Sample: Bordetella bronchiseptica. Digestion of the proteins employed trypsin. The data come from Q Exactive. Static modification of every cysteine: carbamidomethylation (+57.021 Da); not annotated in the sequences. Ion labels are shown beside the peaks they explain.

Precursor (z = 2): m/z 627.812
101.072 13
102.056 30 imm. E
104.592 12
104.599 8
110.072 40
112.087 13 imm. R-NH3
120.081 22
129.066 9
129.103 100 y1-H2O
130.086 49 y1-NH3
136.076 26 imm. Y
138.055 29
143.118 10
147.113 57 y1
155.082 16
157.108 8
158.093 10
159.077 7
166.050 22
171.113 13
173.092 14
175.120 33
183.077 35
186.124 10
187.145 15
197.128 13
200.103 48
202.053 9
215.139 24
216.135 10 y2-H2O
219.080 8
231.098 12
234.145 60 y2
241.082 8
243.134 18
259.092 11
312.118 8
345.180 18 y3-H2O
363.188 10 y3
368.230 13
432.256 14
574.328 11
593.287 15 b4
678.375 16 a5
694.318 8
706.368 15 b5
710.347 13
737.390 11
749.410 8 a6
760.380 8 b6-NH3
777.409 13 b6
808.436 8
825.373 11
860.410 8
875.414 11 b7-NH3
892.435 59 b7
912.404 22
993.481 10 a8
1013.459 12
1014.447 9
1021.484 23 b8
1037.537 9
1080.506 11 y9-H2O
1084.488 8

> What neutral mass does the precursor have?
From (m/z − 1.00728) × 2 we get 1253.609 Da.

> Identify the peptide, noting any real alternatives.
RYICIADESK (99%)

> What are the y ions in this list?
y1, y2 and y3.

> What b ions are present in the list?
b4, b5, b6, b7 and b8.